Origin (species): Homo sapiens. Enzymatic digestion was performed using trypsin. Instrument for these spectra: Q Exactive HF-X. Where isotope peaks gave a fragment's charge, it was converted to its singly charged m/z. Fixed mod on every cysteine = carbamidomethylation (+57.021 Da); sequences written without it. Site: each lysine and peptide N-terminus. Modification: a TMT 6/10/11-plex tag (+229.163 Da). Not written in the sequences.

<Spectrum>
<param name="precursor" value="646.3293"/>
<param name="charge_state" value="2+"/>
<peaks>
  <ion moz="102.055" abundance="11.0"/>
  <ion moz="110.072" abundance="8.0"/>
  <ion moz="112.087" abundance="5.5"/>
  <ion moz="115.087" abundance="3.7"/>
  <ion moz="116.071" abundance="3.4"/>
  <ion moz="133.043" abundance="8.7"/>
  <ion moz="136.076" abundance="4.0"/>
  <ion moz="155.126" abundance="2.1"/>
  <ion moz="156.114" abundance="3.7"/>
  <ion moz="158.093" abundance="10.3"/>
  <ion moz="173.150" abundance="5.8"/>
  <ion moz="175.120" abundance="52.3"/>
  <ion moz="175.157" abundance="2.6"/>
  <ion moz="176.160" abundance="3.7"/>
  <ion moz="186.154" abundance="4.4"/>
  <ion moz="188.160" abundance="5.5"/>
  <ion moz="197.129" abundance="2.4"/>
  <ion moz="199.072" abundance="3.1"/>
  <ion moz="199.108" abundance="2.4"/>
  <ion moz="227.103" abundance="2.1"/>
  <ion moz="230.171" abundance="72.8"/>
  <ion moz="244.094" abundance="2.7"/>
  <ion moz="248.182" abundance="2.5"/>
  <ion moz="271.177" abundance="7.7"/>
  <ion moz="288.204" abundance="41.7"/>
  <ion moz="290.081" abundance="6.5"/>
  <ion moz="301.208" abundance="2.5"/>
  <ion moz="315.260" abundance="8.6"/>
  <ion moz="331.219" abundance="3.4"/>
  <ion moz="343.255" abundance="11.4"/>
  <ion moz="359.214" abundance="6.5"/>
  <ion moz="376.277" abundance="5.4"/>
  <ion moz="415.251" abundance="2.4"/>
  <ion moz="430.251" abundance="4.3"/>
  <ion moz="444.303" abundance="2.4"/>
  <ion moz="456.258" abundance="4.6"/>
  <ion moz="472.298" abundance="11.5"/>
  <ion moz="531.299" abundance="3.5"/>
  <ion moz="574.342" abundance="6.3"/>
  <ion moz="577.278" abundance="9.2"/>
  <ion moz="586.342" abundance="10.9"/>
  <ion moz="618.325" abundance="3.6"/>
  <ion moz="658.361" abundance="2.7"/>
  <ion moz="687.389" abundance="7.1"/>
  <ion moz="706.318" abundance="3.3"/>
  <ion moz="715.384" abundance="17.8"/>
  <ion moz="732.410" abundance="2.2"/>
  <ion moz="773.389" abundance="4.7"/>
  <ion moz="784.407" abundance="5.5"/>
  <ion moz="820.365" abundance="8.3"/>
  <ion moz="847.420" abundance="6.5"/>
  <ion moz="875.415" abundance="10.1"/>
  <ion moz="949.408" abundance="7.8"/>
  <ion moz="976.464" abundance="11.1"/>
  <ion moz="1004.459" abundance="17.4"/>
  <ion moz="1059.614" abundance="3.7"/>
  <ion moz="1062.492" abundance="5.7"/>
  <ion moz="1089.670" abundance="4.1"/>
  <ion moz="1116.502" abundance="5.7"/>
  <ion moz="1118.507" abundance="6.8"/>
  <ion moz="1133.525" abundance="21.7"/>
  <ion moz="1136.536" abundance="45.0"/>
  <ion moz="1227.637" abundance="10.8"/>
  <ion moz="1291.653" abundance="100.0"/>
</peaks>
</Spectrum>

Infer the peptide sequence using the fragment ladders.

The precursor's neutral mass is 1290.644 Da, given m/z 646.3293 and charge 2+.

The y series goes from the C-terminus, and its starting value is water plus a proton (19.018):
y1 175.120: +156.102 = R
y2 288.204: +113.084 = L/I
y4 577.278: +289.074 = tentatively C(+57.02) + E, order unknown
y5 706.318: +129.040 = E
y6 820.365: +114.047 = N
y7 949.408: +129.043 = E
The last y ion falls 342.24 short of MH+, which corresponds to L/I with the terminal +229.16

b series | from N-terminus | start H+ (1.007):
b1 343.255: +342.248 = L/I with the terminal +229.16
b2 472.298: +129.043 = E
b3 586.342: +114.044 = N
b4 715.384: +129.042 = E
b5 875.415: +160.031 = C(+57.02)
b6 1004.459: +129.044 = E
MH+ minus water minus the last b ion: 269.18 = tentatively L/I + R, order unknown

The peptide in the match is LENECEIR, at 1290.644 Da by calculation. The masses do not tell L from I, so that choice is not read from the ladders.

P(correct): 0.99
Identified fragments:
* 102.055 = E immonium
* 112.087 = R-NH3 immonium
* 133.043 = C(cam) immonium
* 158.093 = y1-NH3
* 175.120 = y1
* 230.171 = tag ion
* 271.177 = y2-NH3
* 288.204 = y2
* 315.260 = a1
* 343.255 = b1
* 444.303 = a2
* 472.298 = b2
* 577.278 = y4
* 586.342 = b3
* 687.389 = a4
* 706.318 = y5
* 715.384 = b4
* 820.365 = y6
* 847.420 = a5
* 875.415 = b5
* 949.408 = y7
* 976.464 = a6
* 1004.459 = b6
* 1291.653 = parent